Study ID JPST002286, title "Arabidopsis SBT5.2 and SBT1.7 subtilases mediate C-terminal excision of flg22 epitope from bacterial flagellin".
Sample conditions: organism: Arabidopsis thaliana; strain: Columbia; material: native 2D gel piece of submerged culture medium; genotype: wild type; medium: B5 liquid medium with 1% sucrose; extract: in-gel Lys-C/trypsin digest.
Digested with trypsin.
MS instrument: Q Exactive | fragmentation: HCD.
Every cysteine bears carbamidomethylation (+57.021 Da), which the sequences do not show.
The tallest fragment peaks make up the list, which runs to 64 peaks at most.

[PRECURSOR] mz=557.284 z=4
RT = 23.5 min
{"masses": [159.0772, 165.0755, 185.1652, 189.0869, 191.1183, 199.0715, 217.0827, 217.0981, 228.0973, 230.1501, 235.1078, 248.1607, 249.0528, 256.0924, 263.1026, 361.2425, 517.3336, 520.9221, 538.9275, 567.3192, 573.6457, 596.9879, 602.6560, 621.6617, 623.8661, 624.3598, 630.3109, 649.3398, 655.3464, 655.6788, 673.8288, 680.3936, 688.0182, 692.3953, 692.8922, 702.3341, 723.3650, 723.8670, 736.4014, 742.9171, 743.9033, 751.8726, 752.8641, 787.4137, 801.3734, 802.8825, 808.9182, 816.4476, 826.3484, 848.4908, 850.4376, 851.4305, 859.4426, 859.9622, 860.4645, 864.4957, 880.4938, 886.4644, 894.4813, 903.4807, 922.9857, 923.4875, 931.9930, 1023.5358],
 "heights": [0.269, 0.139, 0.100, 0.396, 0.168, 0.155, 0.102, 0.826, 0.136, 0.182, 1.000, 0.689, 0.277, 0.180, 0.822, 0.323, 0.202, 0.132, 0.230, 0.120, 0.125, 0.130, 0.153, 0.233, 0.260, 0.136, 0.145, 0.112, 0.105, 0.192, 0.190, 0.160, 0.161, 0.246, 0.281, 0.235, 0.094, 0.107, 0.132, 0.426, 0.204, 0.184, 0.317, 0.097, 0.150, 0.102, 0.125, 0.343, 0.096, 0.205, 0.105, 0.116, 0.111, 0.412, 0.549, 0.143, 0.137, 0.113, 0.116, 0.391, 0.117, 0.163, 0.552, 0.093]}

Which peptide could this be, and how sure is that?
FDTGSSFTHLREPAYGVLTK, almost certain

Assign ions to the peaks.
{"a2": 235.1078, "b2": 263.1026, "y2": 248.1607, "y17 2+": 931.9930, "y15 2+ 13C": 860.4645, "y13 2+": 742.9171, "y15 2+": 859.9622, "int DT-CO": 189.0869, "y16 2+": 903.4807, "y14 2+": 816.4476, "y3": 361.2425, "y12 2+ 13C": 692.8922, "int TG": 159.0772, "y11 2+": 623.8661, "y12 2+": 692.3953, "y17 3+": 621.6617, "y8": 848.4908, "y5": 517.3336, "y18 3+ 13C": 655.6788, "y2-H2O": 230.1501, "y17-NH3 2+": 923.4875, "y6": 680.3936, "int DT-H2O": 199.0715, "y16 3+": 602.6560, "y15 3+": 573.6457, "y10 2+": 567.3192, "y17-H2O 2+": 922.9857, "y16-H2O 2+": 894.4813, "y18 3+": 655.3464, "int DT": 217.0827}

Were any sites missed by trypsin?
After R11; 1 in total.